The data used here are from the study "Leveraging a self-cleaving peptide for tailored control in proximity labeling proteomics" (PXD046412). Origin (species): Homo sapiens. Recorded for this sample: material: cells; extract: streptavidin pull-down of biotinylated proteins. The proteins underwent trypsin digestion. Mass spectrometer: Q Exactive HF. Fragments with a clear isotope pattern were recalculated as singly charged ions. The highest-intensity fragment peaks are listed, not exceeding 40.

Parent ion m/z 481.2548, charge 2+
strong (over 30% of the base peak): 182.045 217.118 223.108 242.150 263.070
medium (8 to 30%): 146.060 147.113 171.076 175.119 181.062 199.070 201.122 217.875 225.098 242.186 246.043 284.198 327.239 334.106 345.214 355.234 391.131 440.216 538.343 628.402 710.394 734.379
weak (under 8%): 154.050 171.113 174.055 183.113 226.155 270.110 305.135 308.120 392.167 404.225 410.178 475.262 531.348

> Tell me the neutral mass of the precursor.
960.495 Da, the result of (m/z minus 1.00728) times 2.

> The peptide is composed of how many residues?
9 residues in total.

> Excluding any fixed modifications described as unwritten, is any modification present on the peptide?
Yes, namely oxidation on M2.

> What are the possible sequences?
DM[Oxidation]AGLLKPT, 0.99

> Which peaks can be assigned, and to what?
199.070 b2-64, 217.118 y2, 242.150 int AGL, 263.070 b2, 270.110 b3-64, 284.198 int GLL, 334.106 b3, 345.214 y3, 355.234 int AGLL, 391.131 b4, 440.216 b5-64, 628.402 y6

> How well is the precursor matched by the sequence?
The computed m/z is 481.2548; the error is therefore 0.0 ppm.